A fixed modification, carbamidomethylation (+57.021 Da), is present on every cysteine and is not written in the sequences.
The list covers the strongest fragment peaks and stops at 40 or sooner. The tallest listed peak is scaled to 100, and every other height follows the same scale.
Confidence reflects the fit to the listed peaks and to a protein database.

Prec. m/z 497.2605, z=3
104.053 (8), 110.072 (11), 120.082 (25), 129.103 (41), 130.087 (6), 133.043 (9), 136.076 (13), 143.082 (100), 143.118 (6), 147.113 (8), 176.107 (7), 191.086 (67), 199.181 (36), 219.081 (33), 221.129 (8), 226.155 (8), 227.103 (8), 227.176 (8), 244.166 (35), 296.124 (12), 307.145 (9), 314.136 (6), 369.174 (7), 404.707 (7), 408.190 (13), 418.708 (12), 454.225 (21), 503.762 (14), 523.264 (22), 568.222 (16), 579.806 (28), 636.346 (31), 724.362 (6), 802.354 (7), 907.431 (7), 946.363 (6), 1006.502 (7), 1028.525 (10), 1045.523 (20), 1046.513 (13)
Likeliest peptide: SMLIDDDAKKEPK (0.90)
Calculated monoisotopic mass: 1488.7494 Da
Backbone bonds with an ion: 5 of 12
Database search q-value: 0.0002
Protein's organism: Nematostella vectensis
Labelled peaks:
104.05	Imm-M
129.10	y1-H2O
130.09	y1-NH3
147.11	y1
191.09	a2
219.08	b2
226.16	y2-H2O
244.17	y2
523.26	y9(2+)
579.81	y10(2+)
636.35	y11(2+)
1045.52	y9

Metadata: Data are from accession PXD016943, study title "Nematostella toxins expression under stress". Biological source: Nematostella vectensis. Recorded for this sample: material: whole polyps (3 females pooled); strain: North Carolina population; treatment: control (20 °C, normal conditions). Proteins were subjected to digestion with trypsin. Instrument = Q Exactive; fragmentation = HCD.